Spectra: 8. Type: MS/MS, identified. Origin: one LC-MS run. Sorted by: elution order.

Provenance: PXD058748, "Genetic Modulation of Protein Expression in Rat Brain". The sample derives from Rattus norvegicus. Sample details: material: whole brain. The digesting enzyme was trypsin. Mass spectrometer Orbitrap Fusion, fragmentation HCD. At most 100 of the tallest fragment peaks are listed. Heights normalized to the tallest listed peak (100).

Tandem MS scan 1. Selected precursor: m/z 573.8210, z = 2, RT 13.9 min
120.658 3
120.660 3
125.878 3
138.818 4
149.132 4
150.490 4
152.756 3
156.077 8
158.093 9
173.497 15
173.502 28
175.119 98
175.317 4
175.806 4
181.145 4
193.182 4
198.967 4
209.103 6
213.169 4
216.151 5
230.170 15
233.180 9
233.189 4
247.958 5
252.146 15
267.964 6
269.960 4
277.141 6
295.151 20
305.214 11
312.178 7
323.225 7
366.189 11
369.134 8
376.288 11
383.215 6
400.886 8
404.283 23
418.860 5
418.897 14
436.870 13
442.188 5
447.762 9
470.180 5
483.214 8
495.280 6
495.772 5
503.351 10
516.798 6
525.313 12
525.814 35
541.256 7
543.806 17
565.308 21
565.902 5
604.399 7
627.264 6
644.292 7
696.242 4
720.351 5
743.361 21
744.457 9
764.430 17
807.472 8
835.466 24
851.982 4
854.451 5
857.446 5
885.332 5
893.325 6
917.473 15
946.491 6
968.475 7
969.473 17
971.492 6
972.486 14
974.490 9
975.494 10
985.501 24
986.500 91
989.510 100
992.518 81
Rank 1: [+304.2071]-VVTC[+57.0215]AHR
Confidence: confident, 99%
Modified residues: a TMTpro tag on the N-terminus and carbamidomethylation on C4; Monoisotopic mass: 1145.6300 Da; Neutral mass: 1145.627 Da
Annotation: y1 (175.119); b5 (835.466); b1 (404.283); parent-NH3++ (565.308); y6 (743.361); y2-NH3 (295.151); b4 (764.430); a1 (376.288); whole tag (305.214); y3-NH3 (366.189); b2 (503.351); y1-NH3 (158.093); a5 (807.472); internal C[+57.0215]AH (369.134); y2 (312.178); b3 (604.399); y5 (644.292); y3 (383.215); y5-NH3 (627.264); internal TC[+57.0215]AH (470.180)

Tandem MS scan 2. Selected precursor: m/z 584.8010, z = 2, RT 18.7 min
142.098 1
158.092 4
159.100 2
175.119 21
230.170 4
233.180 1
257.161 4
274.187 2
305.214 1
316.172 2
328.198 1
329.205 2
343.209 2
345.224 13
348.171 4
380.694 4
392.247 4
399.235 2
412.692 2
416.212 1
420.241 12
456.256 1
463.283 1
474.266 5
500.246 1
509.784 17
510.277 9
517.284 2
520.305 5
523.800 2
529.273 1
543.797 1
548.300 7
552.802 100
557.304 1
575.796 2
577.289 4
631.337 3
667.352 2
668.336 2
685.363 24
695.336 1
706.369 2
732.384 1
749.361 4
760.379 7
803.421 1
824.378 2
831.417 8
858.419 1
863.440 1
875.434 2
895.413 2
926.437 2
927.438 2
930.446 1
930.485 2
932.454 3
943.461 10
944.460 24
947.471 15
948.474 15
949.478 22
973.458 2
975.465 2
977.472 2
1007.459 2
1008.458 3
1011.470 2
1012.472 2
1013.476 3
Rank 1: [+304.2071]-DQM[+15.9949]EAVR
Confidence: confident, 99%
Modified residues: a TMTpro tag on the N-terminus and oxidation on M3; Monoisotopic mass: 1167.5879 Da; Neutral mass: 1167.587 Da
Annotation: parent-CH4SO++ (552.802); y6-CH4SO (685.363); y1 (175.119); y3 (345.224); b1 (420.241); b5-CH4SO (831.417); b2 (548.300); b4-CH4SO (760.379); a2 (520.305); y4 (474.266); y2-NH3 (257.161); y1-NH3 (158.092); a1 (392.247); y6 (749.361); b3-CH4SO (631.337); parent-H2O++ (575.796); b4 (824.378); b5 (895.413); y2 (274.187); b6-CH4SO (930.485); y3-NH3 (328.198); y4-H2O (456.256); b3 (695.336); whole tag (305.214); y5-CH4SO (557.304)

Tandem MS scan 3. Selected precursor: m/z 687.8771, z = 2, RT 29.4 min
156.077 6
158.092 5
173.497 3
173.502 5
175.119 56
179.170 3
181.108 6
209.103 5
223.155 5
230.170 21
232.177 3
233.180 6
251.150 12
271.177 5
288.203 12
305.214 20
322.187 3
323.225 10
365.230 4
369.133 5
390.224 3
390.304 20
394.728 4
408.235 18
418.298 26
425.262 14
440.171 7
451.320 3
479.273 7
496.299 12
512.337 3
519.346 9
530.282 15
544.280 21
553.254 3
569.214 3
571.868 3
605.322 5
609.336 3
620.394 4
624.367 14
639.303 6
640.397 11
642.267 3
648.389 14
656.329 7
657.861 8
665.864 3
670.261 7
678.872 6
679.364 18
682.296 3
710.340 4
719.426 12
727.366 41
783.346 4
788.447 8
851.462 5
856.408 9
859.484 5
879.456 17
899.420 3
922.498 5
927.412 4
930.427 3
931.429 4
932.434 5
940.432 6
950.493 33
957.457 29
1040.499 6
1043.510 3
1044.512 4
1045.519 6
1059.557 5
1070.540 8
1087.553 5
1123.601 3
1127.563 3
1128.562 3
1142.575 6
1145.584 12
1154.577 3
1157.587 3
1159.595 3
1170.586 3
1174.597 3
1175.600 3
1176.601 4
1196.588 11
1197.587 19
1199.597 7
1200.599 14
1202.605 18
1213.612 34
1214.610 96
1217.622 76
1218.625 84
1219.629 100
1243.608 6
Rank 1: [+304.2071]-LTEAC[+57.0215]AHLR
Confidence: confident, 99%
Modified residues: a TMTpro tag on the N-terminus and carbamidomethylation on C5; Monoisotopic mass: 1373.7410 Da; Neutral mass: 1373.740 Da
Annotation: y1 (175.119); y6 (727.366); b6 (950.493); y8 (957.457); b1 (418.298); b7++ (544.280); whole tag (305.214); a1 (390.304); parent-NH3++ (679.364); y3-NH3 (408.235); b5 (879.456); b3 (648.389); y3 (425.262); b4 (719.426); y2 (288.203); y4 (496.299); b2 (519.346); y7 (856.408); y4-NH3 (479.273); internal AC[+57.0215]AH (440.171); y5 (656.329); y5-NH3 (639.303); y8-NH3 (940.432); parent-H2O++ (678.872); y1-NH3 (158.092); a5 (851.462); internal C[+57.0215]AH (369.133); y2-NH3 (271.177); b7 (1087.553); a7 (1059.557); a6 (922.498); y6-NH3 (710.340); a3 (620.394); internal AHL (322.187)

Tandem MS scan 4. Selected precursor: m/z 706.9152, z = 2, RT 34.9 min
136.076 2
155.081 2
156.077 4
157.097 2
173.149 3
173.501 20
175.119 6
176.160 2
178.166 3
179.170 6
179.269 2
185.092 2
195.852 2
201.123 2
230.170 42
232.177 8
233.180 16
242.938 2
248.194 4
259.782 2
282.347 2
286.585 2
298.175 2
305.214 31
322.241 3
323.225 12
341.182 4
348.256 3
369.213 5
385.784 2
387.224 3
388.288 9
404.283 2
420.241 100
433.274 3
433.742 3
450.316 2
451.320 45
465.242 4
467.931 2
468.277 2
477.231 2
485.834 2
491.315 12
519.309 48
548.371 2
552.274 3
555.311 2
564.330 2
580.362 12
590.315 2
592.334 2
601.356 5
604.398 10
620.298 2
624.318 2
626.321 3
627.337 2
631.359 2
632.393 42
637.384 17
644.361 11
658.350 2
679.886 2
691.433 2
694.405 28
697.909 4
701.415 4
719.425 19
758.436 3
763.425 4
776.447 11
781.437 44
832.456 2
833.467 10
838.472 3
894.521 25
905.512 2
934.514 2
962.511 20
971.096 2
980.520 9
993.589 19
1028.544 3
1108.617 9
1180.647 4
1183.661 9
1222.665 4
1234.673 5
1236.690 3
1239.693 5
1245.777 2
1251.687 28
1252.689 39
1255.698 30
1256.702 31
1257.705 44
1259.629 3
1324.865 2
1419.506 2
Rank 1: [+304.2071]-DVLSGGEK[+304.2071]
Confidence: confident, 99%
Modified residues: a TMTpro tag on the N-terminus and a TMTpro tag on K8; Monoisotopic mass: 1411.8168 Da; Neutral mass: 1411.816 Da
Annotation: b1 (420.241); b2 (519.309); y1 (451.320); y5 (781.437); b3 (632.393); whole tag (305.214); y4 (694.405); y6 (894.521); b7 (962.511); b4 (719.425); y7 (993.589); y3 (637.384); y2 (580.362); a2 (491.315); b5 (776.447); b6 (833.467); a3 (604.398); y5-H2O (763.425); b4-H2O (701.415); parent-H2O++ (697.909); b5-H2O (758.436); a7 (934.514); a4 (691.433); internal LS (201.123)

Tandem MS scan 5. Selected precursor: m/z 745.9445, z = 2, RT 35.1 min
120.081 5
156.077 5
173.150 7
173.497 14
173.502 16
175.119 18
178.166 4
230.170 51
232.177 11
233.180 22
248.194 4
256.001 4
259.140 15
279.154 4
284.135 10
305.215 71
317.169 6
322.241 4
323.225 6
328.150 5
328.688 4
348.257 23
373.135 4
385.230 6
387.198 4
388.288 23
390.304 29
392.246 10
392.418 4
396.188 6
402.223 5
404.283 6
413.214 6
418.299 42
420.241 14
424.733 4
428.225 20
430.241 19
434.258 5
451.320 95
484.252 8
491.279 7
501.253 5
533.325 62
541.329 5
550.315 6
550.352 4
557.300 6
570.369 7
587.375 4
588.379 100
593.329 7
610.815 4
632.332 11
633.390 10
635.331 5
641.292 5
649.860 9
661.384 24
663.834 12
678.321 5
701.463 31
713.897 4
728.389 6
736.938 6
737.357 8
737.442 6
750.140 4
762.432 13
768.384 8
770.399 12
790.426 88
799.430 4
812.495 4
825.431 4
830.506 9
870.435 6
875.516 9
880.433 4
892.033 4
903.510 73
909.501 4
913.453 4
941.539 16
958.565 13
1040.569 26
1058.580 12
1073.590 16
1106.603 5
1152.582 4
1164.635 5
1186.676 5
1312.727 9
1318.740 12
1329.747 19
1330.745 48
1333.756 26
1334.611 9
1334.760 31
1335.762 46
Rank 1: [+304.2071]-IDQEIHK[+304.2071]
Confidence: confident, 99%
Modified residues: a TMTpro tag on the N-terminus and a TMTpro tag on K7; Monoisotopic mass: 1489.8750 Da; Neutral mass: 1489.874 Da
Annotation: y2 (588.379); y1 (451.320); b4 (790.426); b5 (903.510); whole tag (305.215); b2 (533.325); b1 (418.299); y3 (701.463); a1 (390.304); b6 (1040.569); b3 (661.384); y6 (1073.590); y5-NH3 (941.539); a4 (762.432); y5 (958.565); a3 (633.390); y4 (830.506); a5 (875.516); y2-H2O (570.369); parent-H2O++ isotope (737.442); parent-H2O++ (736.938); y4-H2O (812.495); internal DQE (373.135)

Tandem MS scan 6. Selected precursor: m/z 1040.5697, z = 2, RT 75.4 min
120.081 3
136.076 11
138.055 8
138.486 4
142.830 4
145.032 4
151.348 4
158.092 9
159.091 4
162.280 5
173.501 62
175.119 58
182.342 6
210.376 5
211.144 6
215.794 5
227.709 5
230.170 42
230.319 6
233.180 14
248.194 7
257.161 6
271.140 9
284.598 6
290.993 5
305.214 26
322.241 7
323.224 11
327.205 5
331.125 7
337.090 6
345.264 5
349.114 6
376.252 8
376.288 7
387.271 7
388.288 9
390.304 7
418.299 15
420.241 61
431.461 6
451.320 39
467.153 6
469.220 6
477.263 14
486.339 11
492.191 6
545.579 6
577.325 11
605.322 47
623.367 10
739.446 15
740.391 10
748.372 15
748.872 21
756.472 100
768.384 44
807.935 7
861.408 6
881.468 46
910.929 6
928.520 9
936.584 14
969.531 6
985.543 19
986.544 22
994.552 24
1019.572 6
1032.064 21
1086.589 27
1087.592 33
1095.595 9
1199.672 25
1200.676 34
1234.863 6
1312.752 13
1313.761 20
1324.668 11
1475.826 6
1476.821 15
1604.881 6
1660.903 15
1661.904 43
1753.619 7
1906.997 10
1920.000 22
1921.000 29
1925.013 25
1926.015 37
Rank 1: [+304.2071]-DGQYLLTGGDNGVVIVR
Confidence: confident, 99%
Modified residues: a TMTpro tag on the N-terminus; Monoisotopic mass: 2079.1285 Da; Neutral mass: 2079.125 Da
Annotation: y7 (756.472); b1 (420.241); y1 (175.119); b3 (605.322); b5 (881.468); b4 (768.384); y12 isotope (1200.676); y11 isotope (1087.592); y11 (1086.589); whole tag (305.214); y12 (1199.672); b6 (994.552); y10 isotope (986.544); parent-NH3++ (1032.064); y13 isotope (1313.761); y10 (985.543); y7-NH3 (739.446); y16 (1660.903); b2 (477.263); y13 (1312.752); a3 (577.325); imm(Y) (136.076); y4 (486.339); b10 (1324.668); a4 (740.391); y1-NH3 (158.092); b7 (1095.595); y9 (928.520); internal NGV (271.140); y3 (387.271); internal TGGD (331.125); y2-NH3 (257.161); y14 (1475.826)

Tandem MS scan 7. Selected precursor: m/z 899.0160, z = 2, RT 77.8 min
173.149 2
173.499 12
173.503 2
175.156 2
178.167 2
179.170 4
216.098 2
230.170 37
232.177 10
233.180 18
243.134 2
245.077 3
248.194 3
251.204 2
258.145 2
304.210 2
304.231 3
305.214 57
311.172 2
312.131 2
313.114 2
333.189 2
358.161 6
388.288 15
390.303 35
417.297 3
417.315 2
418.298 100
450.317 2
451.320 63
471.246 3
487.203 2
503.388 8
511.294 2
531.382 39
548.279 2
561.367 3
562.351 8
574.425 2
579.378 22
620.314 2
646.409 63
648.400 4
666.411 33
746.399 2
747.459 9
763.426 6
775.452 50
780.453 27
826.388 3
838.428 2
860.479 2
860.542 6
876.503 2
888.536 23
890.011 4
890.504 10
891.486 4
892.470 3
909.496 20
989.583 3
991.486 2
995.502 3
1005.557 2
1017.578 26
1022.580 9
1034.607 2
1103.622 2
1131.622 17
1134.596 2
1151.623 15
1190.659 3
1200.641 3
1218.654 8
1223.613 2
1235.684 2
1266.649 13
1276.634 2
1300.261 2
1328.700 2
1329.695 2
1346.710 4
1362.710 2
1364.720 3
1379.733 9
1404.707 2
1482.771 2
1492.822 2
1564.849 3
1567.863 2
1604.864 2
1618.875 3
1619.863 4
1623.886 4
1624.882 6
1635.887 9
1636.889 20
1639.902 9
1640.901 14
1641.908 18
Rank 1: [+304.2071]-LIDELENSQK[+304.2071]
Confidence: confident, 99%
Modified residues: a TMTpro tag on the N-terminus and a TMTpro tag on K10; Monoisotopic mass: 1796.0177 Da; Neutral mass: 1796.017 Da
Annotation: b1 (418.298); b3 (646.409); y1 (451.320); whole tag (305.214); b4 (775.452); b2 (531.382); a1 (390.303); y3 (666.411); y4 (780.453); b6 (1017.578); b5 (888.536); y2 (579.378); y5 (909.496); b7 (1131.622); y7 (1151.623); y8 (1266.649); parent-NH3++ (890.504); a4 (747.459); y6 (1022.580); y9 (1379.733); y2-NH3 (562.351); a2 (503.388); b8 (1218.654); y4-NH3 (763.426); internal IDE (358.161); a5 (860.542); b9 (1346.710); y3-H2O (648.400); parent-H2O++ (890.011); y5-H2O (891.486); y5-NH3 (892.470); internal DE (245.077); a6 (989.583); internal IDEL (471.246); y2-H2O (561.367); b8-H2O (1200.641); a8 (1190.659); b9-NH3 (1329.695); internal SQ (216.098); b9-H2O (1328.700); a7 (1103.622); y6-NH3 (1005.557); internal DELE (487.203); y7-NH3 (1134.596); y9-NH3 (1362.710); internal EL (243.134)

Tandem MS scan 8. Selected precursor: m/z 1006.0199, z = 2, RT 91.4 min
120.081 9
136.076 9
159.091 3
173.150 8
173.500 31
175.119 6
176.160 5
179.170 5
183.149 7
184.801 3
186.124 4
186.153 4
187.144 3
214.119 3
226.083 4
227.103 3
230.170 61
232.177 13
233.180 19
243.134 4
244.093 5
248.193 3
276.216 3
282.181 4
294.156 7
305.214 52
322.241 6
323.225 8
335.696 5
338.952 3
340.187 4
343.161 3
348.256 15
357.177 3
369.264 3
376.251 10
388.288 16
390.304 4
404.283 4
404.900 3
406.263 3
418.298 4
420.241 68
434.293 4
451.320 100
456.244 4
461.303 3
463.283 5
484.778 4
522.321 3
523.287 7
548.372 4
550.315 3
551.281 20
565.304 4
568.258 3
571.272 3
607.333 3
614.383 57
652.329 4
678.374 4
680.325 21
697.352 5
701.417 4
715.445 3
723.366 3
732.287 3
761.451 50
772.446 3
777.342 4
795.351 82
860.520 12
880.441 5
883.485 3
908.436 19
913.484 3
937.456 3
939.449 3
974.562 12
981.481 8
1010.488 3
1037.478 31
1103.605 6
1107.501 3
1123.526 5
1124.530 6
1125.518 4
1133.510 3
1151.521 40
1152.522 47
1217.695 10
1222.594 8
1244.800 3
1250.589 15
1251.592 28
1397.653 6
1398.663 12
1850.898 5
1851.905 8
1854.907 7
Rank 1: [+304.2071]-DMEDLENVFYK[+304.2071]
Confidence: confident, 99%
Modified residues: a TMTpro tag on the N-terminus and a TMTpro tag on K11; Monoisotopic mass: 2010.0265 Da; Neutral mass: 2010.025 Da
Annotation: y1 (451.320); b4 (795.351); b1 (420.241); y2 (614.383); whole tag (305.214); y3 (761.451); b7 isotope (1152.522); b7 (1151.521); b6 (1037.478); b3 (680.325); b2 (551.281); b5 (908.436); b8 (1250.589); y4 (860.520); y5 (974.562); imm(Y) (136.076); imm(F) (120.081); a8 (1222.594); a2 (523.287); y6 (1103.605); a7 isotope (1124.530); b9 (1397.653); internal EN (244.093); a7 (1123.526); a5 (880.441); internal NV-CO (186.124); internal LENV (456.244); a3 (652.329); b4-H2O (777.342); internal EN-H2O (226.083); internal LE (243.134); y1-NH3 (434.293); internal LEN (357.177); b7-H2O (1133.510); internal NV (214.119); internal ENV (343.161)